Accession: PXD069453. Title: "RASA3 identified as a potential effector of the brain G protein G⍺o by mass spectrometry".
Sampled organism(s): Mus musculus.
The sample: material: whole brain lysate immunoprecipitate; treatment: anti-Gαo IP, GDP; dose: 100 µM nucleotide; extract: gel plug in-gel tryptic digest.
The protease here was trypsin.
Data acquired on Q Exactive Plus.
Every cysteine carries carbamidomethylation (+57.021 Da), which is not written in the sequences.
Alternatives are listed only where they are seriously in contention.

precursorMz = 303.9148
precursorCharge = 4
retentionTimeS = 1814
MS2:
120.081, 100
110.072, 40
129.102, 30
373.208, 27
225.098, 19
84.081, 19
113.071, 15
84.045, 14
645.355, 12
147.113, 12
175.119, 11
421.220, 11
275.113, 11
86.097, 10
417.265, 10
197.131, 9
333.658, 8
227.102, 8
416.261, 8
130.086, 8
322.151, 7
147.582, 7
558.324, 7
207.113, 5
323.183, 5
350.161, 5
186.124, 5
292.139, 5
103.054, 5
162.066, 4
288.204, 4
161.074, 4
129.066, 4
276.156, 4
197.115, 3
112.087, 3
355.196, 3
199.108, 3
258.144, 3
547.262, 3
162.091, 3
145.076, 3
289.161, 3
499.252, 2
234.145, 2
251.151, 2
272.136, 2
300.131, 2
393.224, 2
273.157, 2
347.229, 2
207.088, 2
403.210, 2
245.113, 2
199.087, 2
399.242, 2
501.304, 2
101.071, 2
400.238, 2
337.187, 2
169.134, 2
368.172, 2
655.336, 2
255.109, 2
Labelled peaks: 147.113 [y1 +K]; 276.156 [y2 +E]; 373.208 [y3 +P]; 501.304 [y4 +K]; 558.324 [y5 +G]; 645.355 [y6 +S]; 323.183 [y6^2]; 225.098 [b2 +HS]; 322.151 [b3 +P]; 421.220 [b4 +V]; 129.102 [y1-18]; 130.086 [y1-17]; 258.144 [y2-18]; 355.196 [y3-18]; 207.088 [b2-18]; 403.210 [b4-18]; 393.224 [a4]; 186.124 [int(GK)]; 199.108 [int(PE-28)]; 227.102 [int(PE)]; 273.157 [int(SGK)]; 84.045 [Imm-E-18]; 84.081 [Imm-K-17]; 110.072 [Imm-H]; 120.081 [Imm-F]
Peptide: HSPVFSGKPEK - 99%
Mods: none
Elemental formula: C55H85N15O16
Monoisotopic mass: 1211.6299 Da
Backbone bonds with an ion: 9 of 10
Protein: Ankyrin-2 (Ank2, Q8C8R3)
Taxon: Mus musculus
Order taken from the database: H1-S2